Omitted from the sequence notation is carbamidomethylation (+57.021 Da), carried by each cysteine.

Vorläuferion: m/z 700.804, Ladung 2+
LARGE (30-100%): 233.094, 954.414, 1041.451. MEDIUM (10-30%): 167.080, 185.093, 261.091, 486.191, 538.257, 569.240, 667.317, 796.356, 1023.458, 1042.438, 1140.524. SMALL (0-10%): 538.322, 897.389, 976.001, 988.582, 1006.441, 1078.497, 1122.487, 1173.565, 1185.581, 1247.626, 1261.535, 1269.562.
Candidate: EMVSGTEEEYAR (firm, 99%)
Modifications: none | Elemental formula: C57H89N15O24S | Calculated mass: 1399.5926 Da | Intensity explained: 66% | Cleavages seen: 7 of 11 | Precursor neutral mass: 1399.593 Da | Order taken from the database: E1-M2, E9-R12
Ion assignments: 538.257 [y4], 667.317 [y5], 796.356 [y6], 897.389 [y7], 954.414 [y8], 1041.451 [y9], 1140.524 [y10], 261.091 [b2], 1023.458 [y9-H2O], 1122.487 [y10-H2O], 233.094 [a2]

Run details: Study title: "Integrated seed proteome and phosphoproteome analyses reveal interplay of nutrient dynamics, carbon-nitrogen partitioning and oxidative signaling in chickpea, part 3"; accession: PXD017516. This one is from Cicer arietinum. Sample details: material: seed; extract: TiO2 phosphopeptide enrichment. The protease here was trypsin. The experiment used TripleTOF 6600 as its mass spectrometer.